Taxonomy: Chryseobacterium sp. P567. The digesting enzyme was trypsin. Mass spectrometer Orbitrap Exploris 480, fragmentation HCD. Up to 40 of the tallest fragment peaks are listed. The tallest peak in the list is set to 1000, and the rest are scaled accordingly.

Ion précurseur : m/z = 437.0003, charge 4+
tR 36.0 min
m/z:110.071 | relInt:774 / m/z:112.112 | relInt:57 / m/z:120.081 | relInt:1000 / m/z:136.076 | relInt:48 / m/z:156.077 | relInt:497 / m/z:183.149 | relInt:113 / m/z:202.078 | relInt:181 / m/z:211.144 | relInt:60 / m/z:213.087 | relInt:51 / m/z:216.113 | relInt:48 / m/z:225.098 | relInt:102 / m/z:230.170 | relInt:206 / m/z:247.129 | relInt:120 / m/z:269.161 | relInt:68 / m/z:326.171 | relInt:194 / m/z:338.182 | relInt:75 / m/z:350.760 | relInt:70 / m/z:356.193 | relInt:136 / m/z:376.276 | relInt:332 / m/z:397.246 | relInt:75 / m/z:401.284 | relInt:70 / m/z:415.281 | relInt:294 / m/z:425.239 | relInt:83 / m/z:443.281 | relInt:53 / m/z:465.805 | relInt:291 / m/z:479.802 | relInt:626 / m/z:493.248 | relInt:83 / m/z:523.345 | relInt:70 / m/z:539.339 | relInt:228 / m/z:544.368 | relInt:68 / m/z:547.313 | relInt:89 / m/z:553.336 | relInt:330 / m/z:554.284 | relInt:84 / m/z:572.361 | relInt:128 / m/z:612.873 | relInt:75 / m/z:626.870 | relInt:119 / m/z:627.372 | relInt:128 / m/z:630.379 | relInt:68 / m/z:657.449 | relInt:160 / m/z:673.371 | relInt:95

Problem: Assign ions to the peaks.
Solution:
- 110.071: imm H
- 120.081: imm F
- 156.077: y1
- 225.098: internal HS
- 230.170: tag ion
- 247.129: y4++
- 269.161: y2
- 338.182: y3-H2O
- 350.760: b2++
- 356.193: y3
- 415.281: b3++
- 479.802: b4++
- 493.248: y4
- 553.336: b5++
- 626.870: b6++
- 627.372: b6++ isotope

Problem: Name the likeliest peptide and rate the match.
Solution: (tmt)-K(tmt)LEEFFHSLH [high, 99%]

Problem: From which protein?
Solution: Iron-containing alcohol dehydrogenase (EU348_09480, A0A411DM07, Chryseobacterium indologenes), residues 328 to 337 (not unique: other genes encoding it, 3).